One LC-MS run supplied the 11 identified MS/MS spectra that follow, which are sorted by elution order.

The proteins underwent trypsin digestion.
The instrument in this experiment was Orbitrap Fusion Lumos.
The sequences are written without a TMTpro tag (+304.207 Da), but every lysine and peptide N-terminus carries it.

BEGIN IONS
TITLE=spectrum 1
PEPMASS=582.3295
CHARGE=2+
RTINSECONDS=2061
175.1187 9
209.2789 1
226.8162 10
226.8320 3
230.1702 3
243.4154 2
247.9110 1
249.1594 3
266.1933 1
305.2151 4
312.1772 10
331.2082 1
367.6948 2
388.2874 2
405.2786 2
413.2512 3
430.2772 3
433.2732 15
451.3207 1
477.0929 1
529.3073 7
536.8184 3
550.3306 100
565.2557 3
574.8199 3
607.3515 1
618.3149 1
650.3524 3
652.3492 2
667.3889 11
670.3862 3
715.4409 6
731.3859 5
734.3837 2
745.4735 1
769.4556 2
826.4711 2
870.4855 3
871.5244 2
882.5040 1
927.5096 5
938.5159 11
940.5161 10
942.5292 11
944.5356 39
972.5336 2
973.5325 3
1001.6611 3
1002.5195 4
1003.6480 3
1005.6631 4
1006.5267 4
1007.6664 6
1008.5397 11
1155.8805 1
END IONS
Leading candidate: QPGM(+15.99)VGVR
Conf.: 90%
Next best: none close
Peak identities: y1 = 175.1187; whole tag = 305.2151; y3 = 331.2082; a1 = 405.2786; y4-NH3 = 413.2512; y4 = 430.2772; b1 = 433.2732; p-CH4SO^2+ = 550.3306; y7-CH4SO = 667.3889; b4-CH4SO = 670.3862; y7 = 731.3859; b4 = 734.3837; b5-CH4SO = 769.4556; b6-CH4SO = 826.4711

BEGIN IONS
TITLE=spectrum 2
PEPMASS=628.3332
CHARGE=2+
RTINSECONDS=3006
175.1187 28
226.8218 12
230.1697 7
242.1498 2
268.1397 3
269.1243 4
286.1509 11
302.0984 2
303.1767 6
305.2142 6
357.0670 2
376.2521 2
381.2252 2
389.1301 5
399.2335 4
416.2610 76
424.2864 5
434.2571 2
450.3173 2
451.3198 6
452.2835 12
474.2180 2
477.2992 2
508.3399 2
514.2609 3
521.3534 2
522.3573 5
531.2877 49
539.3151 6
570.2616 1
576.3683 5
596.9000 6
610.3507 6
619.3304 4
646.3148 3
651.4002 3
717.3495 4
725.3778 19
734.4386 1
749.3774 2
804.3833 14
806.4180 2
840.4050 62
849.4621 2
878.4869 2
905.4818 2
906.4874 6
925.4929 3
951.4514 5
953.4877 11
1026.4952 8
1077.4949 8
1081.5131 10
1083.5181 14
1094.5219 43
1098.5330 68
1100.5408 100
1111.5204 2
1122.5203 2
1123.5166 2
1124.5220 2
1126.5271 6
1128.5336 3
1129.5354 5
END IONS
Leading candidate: FSADDIQR
Conf.: 99%
Next best: none close
Peak identities: y1 = 175.1187; IQ internal = 242.1498; y2-NH3 = 286.1509; ADD internal = 302.0984; y2 = 303.1767; whole tag = 305.2142; SADD internal = 389.1301; y3-NH3 = 399.2335; y3 = 416.2610; a1 = 424.2864; b1 = 452.2835; y4-NH3 = 514.2609; y4 = 531.2877; b2 = 539.3151; b3 = 610.3507; p-H2O^2+ = 619.3304; y5 = 646.3148; y6 = 717.3495; b4 = 725.3778; y7 = 804.3833; b5 = 840.4050; a6 = 925.4929; b6 = 953.4877
Likely co-fragmented peptide: ATVTGDGLSQEAK (3+, m/z 629.02): y1 = 451.3198; b2 = 477.2992; y2 = 522.3573; b3 = 576.3683; y3 = 651.4002; b5 = 734.4386; b6 = 849.4621; b7 = 906.4874

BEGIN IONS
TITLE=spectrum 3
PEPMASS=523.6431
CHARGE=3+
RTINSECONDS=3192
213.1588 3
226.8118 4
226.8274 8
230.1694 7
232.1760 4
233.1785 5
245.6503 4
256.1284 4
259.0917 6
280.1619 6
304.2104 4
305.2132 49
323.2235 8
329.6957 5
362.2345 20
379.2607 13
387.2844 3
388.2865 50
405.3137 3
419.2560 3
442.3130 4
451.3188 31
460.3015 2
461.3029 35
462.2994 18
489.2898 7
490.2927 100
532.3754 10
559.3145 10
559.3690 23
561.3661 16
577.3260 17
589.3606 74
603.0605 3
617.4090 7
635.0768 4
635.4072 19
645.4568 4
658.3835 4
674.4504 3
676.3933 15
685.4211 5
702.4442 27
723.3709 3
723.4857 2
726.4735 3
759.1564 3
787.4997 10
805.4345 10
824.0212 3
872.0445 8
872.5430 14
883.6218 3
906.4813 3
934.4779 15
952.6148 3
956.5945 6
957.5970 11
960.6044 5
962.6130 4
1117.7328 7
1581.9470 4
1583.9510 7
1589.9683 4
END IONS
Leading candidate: NASVEEIAK
Conf.: 99%
Next best: none close
Peak identities: whole tag = 305.2132; b1 = 419.2560; y1 = 451.3188; a2 = 462.2994; b2 = 490.2927; b3-H2O = 559.3145; b3 = 577.3260; b4-H2O = 658.3835; b4 = 676.3933; b5 = 805.4345; a6 = 906.4813; b6 = 934.4779

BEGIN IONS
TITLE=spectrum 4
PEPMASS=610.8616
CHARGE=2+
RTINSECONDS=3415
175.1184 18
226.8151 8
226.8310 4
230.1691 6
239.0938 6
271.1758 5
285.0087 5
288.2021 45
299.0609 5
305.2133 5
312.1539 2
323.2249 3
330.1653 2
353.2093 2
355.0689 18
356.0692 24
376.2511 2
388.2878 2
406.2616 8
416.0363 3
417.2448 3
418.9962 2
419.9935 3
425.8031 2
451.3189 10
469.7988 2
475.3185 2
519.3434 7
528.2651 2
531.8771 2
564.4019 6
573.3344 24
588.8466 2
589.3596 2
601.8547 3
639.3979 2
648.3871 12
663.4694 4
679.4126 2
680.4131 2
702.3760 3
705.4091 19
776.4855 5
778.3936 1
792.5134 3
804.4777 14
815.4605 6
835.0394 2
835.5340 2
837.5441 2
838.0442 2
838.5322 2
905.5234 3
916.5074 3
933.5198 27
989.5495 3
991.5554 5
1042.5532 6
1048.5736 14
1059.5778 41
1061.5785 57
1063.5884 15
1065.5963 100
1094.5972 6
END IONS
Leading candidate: TLEGVEIR
Conf.: 99%
Next best: none close
Peak identities: y1 = 175.1184; y2-NH3 = 271.1758; y2 = 288.2021; whole tag = 305.2133; b1 = 406.2616; y3 = 417.2448; b2 = 519.3434; y5 = 573.3344; p-H2O^2+ = 601.8547; b3 = 648.3871; y6 = 702.3760; b4 = 705.4091; a5 = 776.4855; b5 = 804.4777; y7 = 815.4605; a6 = 905.5234; b6 = 933.5198

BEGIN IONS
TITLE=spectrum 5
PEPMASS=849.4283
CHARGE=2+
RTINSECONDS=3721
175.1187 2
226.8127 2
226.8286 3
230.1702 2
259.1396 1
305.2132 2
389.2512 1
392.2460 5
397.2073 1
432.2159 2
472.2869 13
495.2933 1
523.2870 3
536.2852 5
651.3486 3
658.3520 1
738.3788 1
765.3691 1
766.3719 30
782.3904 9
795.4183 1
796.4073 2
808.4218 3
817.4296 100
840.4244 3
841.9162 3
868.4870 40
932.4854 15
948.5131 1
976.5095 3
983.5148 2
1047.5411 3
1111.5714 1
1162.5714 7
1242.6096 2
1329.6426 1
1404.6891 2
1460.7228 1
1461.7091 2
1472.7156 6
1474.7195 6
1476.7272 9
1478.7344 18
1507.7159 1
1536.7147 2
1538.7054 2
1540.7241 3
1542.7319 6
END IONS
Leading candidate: SMQDPIADM(+15.99)LTR
Conf.: 99%
Next best: none close
Peak identities: y1 = 175.1187; y2-NH3 = 259.1396; whole tag = 305.2132; y3 = 389.2512; b1 = 392.2460; DPIA internal = 397.2073; y4-CH4SO = 472.2869; a2 = 495.2933; b2 = 523.2870; y4 = 536.2852; b3 = 651.3486; y6-CH4SO = 658.3520; a4 = 738.3788; b4 = 766.3719; y7-H2O = 817.4296; p-H2O^2+ = 840.4244; y8-CH4SO = 868.4870; y8 = 932.4854; a6 = 948.5131; b6 = 976.5095; y9-CH4SO = 983.5148; b7 = 1047.5411; y10-CH4SO = 1111.5714; b8 = 1162.5714; y11-CH4SO = 1242.6096; b10-H2O = 1404.6891

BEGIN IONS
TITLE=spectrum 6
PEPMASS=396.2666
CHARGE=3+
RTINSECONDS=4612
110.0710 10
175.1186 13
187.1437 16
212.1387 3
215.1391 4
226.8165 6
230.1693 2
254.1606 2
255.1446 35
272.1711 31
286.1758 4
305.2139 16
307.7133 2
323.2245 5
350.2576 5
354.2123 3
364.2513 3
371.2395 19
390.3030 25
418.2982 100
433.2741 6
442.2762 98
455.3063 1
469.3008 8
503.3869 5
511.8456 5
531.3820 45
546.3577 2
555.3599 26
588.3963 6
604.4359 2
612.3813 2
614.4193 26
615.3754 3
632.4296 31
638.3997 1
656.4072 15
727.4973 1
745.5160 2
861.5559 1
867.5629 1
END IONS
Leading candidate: LITIAVPR
Conf.: 99%
Next best: none close
Peak identities: y1 = 175.1186; IT-CO internal = 187.1437; IT internal = 215.1391; y2-H2O = 254.1606; y2-NH3 = 255.1446; y2 = 272.1711; TIA internal = 286.1758; whole tag = 305.2139; y3-NH3 = 354.2123; y3 = 371.2395; a1 = 390.3030; b1 = 418.2982; y4 = 442.2762; a2 = 503.3869; b2 = 531.3820; y5 = 555.3599; a3 = 604.4359; b3-H2O = 614.4193; b3 = 632.4296; y6-H2O = 638.3997; y6 = 656.4072; b4-H2O = 727.4973; b4 = 745.5160

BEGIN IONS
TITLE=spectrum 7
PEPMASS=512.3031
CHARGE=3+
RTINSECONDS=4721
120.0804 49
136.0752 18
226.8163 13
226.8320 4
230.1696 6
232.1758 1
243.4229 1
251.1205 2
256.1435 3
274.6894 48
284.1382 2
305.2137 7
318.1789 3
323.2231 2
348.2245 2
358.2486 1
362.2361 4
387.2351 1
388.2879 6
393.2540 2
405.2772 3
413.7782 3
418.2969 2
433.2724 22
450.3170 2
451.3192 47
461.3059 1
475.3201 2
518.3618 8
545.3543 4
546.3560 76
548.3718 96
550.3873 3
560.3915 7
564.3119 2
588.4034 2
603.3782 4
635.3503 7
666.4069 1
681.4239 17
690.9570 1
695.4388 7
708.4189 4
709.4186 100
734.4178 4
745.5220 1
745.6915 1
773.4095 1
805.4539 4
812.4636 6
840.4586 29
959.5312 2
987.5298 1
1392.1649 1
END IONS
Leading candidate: GALYMFPK
Conf.: 99%
Next best: none close
Peak identities: imm. F = 120.0804; imm. Y = 136.0752; y2^2+ = 274.6894; whole tag = 305.2137; y3^2+ = 348.2245; b1 = 362.2361; a2 = 405.2772; b2 = 433.2724; y1 = 451.3192; a3 = 518.3618; b3 = 546.3560; y2 = 548.3718; a4 = 681.4239; y3 = 695.4388; b4 = 709.4186; a5 = 812.4636; b5 = 840.4586; a6 = 959.5312; b6 = 987.5298

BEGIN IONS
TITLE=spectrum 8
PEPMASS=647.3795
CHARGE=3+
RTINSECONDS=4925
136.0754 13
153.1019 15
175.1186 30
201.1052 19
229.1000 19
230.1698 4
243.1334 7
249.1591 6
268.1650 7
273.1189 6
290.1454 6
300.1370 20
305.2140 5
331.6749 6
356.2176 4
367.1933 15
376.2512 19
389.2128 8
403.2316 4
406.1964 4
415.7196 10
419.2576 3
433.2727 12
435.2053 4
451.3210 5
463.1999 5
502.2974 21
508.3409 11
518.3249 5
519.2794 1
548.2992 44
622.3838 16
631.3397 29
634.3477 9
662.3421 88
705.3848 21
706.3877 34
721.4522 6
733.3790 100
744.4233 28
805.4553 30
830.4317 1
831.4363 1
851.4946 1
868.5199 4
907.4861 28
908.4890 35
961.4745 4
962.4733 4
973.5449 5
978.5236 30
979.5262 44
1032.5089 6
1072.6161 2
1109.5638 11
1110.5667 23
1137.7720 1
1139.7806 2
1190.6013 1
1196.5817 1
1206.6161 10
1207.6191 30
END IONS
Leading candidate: NVMGVPAVFVNGK
Conf.: 90%
Next best: none close
Peak identities: whole tag = 305.2140; b1 = 419.2576; y1 = 451.3210; y2 = 508.3409; b2 = 518.3249; y3 = 622.3838; b4 = 706.3877; y4 = 721.4522; b5 = 805.4553; y5-NH3 = 851.4946; y5 = 868.5199; b7 = 973.5449; b8 = 1072.6161

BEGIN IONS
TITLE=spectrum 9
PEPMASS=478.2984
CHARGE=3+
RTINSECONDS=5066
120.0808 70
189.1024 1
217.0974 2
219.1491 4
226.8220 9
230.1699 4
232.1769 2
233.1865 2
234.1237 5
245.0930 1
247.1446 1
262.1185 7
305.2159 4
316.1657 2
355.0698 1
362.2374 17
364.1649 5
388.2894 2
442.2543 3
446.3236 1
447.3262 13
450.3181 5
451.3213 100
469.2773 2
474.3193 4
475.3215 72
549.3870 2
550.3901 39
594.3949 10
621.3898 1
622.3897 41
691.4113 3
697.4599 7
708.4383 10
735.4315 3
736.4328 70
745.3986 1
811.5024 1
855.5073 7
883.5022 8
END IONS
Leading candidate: GLFNFVK
Conf.: 99%
Next best: none close
Peak identities: imm. F = 120.0808; FV-CO internal = 219.1491; FN-CO internal = 234.1237; FV internal = 247.1446; FN internal = 262.1185; whole tag = 305.2159; b1 = 362.2374; a2 = 447.3262; y1 = 451.3213; b2 = 475.3215; y2 = 550.3901; a3 = 594.3949; b3 = 622.3897; y3 = 697.4599; a4 = 708.4383; b4 = 736.4328; y4 = 811.5024; a5 = 855.5073; b5 = 883.5022

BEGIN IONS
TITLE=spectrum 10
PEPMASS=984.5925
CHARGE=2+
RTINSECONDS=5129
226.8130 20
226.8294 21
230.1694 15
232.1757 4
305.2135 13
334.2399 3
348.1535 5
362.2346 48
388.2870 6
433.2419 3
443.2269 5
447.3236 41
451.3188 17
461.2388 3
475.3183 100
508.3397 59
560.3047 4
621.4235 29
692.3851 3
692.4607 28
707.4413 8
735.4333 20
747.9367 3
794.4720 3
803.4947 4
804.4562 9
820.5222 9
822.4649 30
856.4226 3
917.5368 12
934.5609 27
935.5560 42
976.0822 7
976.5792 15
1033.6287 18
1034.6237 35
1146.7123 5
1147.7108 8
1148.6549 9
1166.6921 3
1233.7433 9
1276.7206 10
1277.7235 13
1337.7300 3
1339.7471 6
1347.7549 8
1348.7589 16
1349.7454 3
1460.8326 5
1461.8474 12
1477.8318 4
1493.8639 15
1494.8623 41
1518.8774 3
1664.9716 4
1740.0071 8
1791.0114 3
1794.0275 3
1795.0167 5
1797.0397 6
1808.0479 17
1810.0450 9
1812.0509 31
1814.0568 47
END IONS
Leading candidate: GLPYSIVNQALGK
Conf.: 99%
Next best: none close
Peak identities: whole tag = 305.2135; a1 = 334.2399; PYS internal = 348.1535; b1 = 362.2346; a2 = 447.3236; y1 = 451.3188; LPYS internal = 461.2388; b2 = 475.3183; y2 = 508.3397; PYSIV internal = 560.3047; y3 = 621.4235; y4 = 692.4607; a4 = 707.4413; b4 = 735.4333; a5 = 794.4720; y5-NH3 = 803.4947; b5-H2O = 804.4562; y5 = 820.5222; b5 = 822.4649; b6-H2O = 917.5368; y6 = 934.5609; b6 = 935.5560; p-NH3^2+ = 976.0822; p-NH3^2+ isotope = 976.5792; y7 = 1033.6287; b7 = 1034.6237; y8 = 1146.7123; b8 = 1148.6549; y9 = 1233.7433; b9 = 1276.7206; b9 isotope = 1277.7235; b10 = 1347.7549; b11 = 1460.8326; y11 = 1493.8639

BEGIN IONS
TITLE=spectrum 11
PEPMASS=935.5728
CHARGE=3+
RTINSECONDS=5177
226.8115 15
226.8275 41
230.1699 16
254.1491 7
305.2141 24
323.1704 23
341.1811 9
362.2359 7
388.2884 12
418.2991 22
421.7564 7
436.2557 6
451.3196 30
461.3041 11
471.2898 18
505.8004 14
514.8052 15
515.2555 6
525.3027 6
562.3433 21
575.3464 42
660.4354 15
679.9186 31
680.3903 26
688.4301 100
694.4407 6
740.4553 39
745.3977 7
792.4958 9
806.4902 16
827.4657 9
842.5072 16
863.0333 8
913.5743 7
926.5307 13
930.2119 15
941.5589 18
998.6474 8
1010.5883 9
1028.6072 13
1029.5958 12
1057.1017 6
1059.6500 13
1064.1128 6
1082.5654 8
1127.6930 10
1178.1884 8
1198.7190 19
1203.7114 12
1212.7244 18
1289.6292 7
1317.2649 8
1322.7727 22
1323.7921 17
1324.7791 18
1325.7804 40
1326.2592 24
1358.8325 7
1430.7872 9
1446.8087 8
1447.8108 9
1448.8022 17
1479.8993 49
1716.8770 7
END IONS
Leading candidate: GVNLPGVSIALPALAEKDK
Conf.: 99%
Next best: none close
Peak identities: PGV internal = 254.1491; whole tag = 305.2141; PGVS internal = 341.1811; b1 = 362.2359; y1 = 451.3196; b2 = 461.3041; PGVSIA internal = 525.3027; b3 = 575.3464; a4 = 660.4354; b4 = 688.4301; y8^2+ = 740.4553; b6 = 842.5072; y3 = 998.6474; b8-H2O = 1010.5883; b8 = 1028.6072; y4 = 1127.6930; y5 = 1198.7190; b10 = 1212.7244; y8 = 1479.8993